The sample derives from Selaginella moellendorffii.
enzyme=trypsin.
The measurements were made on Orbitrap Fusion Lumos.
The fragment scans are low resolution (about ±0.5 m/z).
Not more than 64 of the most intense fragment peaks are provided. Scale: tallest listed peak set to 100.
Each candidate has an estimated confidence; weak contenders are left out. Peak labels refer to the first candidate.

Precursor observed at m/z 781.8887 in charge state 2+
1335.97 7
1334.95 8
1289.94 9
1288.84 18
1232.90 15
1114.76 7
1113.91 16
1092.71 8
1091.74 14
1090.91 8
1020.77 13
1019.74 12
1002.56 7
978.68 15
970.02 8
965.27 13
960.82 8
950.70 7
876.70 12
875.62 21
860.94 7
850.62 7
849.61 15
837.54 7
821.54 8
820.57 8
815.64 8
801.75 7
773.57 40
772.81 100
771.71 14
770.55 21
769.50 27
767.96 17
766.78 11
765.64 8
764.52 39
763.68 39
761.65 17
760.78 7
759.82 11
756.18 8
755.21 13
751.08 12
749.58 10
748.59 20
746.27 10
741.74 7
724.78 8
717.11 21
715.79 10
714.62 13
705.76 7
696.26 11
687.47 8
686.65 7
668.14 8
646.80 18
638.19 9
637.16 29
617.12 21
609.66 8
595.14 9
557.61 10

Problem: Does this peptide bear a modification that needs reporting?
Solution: No, nothing to report.

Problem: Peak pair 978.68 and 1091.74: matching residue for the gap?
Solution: A gap of 113.06 fits leucine or isoleucine (L/I), residue mass 113.08.

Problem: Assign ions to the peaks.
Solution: y6 = 748.59 | y7 +T = 849.61 | y8 +E = 978.68 | y9 +L = 1091.74 | y11 +DK = 1334.95 | y11++ = 668.14 | y12++ +L = 724.78 | b6 = 714.62 | b7 +T = 815.64 | b11 = 1288.84 | a5 = 557.61 | a6 = 686.65 | p-H2O++ = 772.81 | y6 13C = 749.58 | y7 13C = 850.62 | y9 13C = 1092.71 | b11 13C = 1289.94 | y11 13C = 1335.97

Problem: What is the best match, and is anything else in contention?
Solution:
  DLDKLETPNFDQK, probability 0.99

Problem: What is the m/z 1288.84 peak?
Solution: m/z 1288.84, ion b11, the first 11 residues (DLDKLETPNFD), charge 1+.